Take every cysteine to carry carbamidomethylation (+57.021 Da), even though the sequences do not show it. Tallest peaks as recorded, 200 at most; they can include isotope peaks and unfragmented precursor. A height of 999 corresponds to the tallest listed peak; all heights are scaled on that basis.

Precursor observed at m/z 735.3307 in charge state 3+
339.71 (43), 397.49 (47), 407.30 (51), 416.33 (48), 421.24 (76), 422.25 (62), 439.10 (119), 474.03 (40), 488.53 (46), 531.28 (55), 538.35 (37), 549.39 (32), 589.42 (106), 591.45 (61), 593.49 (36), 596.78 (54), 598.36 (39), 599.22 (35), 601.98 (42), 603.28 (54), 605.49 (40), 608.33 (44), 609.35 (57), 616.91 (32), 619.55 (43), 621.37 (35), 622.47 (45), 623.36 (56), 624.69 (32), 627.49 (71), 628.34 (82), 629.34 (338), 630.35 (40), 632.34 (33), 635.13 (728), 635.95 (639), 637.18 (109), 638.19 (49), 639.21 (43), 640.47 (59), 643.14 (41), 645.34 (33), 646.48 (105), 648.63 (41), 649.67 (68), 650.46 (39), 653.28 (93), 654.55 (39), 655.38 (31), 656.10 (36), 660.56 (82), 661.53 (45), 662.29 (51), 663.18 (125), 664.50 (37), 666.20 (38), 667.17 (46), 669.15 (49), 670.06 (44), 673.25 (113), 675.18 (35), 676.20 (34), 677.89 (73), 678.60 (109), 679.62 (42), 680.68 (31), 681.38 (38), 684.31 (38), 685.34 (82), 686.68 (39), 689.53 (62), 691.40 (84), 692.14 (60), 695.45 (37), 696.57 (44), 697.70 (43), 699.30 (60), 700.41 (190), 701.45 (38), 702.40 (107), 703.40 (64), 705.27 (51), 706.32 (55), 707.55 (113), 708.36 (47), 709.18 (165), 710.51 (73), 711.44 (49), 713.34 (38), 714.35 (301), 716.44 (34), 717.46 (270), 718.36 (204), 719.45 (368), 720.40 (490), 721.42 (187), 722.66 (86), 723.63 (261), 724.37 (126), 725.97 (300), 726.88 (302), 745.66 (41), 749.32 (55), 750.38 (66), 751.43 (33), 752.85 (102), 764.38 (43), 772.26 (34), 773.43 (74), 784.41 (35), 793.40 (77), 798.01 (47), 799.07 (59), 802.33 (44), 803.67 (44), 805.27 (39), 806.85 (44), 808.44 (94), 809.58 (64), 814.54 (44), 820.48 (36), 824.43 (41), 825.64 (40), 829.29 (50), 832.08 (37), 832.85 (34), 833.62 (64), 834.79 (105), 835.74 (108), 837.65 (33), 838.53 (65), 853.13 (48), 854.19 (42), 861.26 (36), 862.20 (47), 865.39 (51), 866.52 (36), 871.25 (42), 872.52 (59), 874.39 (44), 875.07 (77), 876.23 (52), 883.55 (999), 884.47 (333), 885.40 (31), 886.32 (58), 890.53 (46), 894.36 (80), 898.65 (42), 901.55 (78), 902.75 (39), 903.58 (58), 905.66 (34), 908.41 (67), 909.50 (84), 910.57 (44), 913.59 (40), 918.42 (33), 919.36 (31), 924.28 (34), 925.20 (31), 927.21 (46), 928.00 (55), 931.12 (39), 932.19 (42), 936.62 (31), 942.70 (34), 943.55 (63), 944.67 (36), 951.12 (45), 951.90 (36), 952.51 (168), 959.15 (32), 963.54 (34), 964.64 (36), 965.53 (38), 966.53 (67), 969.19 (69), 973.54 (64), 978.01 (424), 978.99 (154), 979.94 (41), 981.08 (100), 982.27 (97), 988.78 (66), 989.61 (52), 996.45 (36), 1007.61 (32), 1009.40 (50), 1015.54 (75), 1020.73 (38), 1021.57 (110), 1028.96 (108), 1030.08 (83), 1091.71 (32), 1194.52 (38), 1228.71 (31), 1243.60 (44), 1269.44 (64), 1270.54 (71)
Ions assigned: 416.33 -> y(3), 678.60 -> y(5), 1021.57 -> y(8), 685.34 -> y(11) 2+, 834.79 -> y(14) 2+, 883.55 -> y(15) 2+, 589.42 -> y(15) 3+, 439.10 -> b(3), 635.13 -> y(10) 2+ or y(16) 3+, 679.62 -> y(5) isotope
Matches: {"WDHPGQNTSCLDDFDRIK": "99%"}
PTMs: only the fixed ones
Theoretical neutral mass: 2202.9753 Da
Share of listed intensity explained: 15%
Observed mass: 2202.970 Da
Stretches of unproven order: W1-H3, G5-N7, T8-C10, L11-D13, F14-D15, R16-K18

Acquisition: The analysed material came from Magallana gigas. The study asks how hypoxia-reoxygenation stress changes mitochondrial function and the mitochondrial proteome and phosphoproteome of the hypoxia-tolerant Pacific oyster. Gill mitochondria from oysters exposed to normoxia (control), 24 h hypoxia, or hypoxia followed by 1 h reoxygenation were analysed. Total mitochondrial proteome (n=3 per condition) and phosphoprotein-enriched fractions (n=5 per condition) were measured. The sample: material: gill mitochondria; extract: phosphoprotein-enriched mitochondrial proteins. The digestion used trypsin. Fragment tolerance: 0.5 m/z.